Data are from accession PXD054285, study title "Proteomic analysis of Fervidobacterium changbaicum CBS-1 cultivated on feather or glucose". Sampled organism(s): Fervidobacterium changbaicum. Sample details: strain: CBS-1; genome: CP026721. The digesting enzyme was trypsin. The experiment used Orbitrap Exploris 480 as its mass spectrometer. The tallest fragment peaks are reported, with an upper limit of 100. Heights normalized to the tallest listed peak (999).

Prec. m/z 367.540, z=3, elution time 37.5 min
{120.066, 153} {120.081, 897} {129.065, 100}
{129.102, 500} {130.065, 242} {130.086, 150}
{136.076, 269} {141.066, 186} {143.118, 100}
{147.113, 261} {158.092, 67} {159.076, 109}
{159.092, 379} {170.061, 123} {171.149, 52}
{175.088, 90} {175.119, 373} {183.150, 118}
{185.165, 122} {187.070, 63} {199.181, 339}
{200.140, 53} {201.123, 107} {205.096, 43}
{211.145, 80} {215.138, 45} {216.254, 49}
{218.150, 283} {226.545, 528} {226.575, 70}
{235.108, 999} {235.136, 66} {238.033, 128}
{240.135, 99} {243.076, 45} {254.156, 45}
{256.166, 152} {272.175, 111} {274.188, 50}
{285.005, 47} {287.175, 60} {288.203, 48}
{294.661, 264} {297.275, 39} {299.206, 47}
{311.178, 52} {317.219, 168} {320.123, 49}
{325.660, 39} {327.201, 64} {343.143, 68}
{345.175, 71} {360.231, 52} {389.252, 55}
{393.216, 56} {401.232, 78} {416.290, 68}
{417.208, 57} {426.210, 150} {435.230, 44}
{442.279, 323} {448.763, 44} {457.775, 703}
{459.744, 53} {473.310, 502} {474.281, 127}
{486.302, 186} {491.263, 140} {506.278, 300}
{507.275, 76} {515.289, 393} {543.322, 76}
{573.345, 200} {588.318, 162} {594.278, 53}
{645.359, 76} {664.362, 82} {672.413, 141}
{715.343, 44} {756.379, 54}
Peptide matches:
* ADIREELVR (99%)
Modified residues: none
Monoisotopic mass: 1099.5986 Da
Intensity explained: 17%
Backbone bonds with an ion: 6 of 8
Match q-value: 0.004
Protein's organism: Fervidobacterium changbaicum
Stretches of unproven order: E5-L7
Annotated peaks:
- 158.09: y1-NH3
- 159.08: a2
- 175.12: y1
- 187.07: b2
- 274.19: y2
- 401.23: y6++
- 448.76: y7-H2O++
- 457.78: y7++
- 506.28: y8-H2O++
- 515.29: y8++
- 645.36: y5